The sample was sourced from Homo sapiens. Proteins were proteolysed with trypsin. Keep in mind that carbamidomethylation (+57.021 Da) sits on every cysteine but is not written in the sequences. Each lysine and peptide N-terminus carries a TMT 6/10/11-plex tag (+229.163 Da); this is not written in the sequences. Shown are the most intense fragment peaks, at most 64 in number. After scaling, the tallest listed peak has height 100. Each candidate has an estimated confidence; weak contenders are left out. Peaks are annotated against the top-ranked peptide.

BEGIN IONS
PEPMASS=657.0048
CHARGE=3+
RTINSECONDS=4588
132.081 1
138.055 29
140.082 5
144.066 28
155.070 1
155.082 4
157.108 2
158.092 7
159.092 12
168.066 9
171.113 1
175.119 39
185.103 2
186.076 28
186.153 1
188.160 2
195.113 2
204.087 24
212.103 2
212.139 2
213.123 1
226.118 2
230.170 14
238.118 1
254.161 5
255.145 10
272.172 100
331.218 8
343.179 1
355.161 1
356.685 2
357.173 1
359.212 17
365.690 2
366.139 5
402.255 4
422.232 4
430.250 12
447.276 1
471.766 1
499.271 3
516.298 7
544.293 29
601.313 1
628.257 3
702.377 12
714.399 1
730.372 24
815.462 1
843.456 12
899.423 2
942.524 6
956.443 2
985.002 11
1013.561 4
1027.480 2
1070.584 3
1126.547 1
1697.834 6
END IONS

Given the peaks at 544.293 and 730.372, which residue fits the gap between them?
A gap of 186.079 fits tryptophan (W), residue mass 186.079.

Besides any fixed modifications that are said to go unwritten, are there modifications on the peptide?
None.

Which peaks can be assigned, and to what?
y1 +R: 175.119
y2 +P: 272.172
y9: 899.423
y10 +G: 956.443
y11 +A: 1027.480
y12 +V: 1126.547
b1 +E: 359.212
b2 +A: 430.250
b3 +N: 544.293
b4 +W: 730.372
b5 +L: 843.456
b6 +V: 942.524
b7 +A: 1013.561
b8 +G: 1070.584
b15: 1697.834
y1-H2O: 157.108
y1-NH3: 158.092
y2-H2O: 254.161
y2-NH3: 255.145
a1: 331.218
a2: 402.255
a3: 516.298
a4: 702.377
a5: 815.462
precursor 2+: 985.002
internal GP: 155.082
internal VA: 171.113
internal GPG: 212.103
internal AGP: 226.118
internal PGAE: 355.161
Imm-W: 159.092
intact tag: 230.170

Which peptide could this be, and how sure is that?
* EANWLVAGPGAETGDPR 0.99

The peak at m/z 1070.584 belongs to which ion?
The signal at m/z 1070.584 is annotated b8: the first 8 residues (EANWLVAG), charge 1+.

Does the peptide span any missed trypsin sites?
It has none.

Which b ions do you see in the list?
b1, b2, b3, b4, b5, b6, b7, b8 and b15.

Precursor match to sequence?
Error in ppm: +1.1 (calculated m/z 657.0041).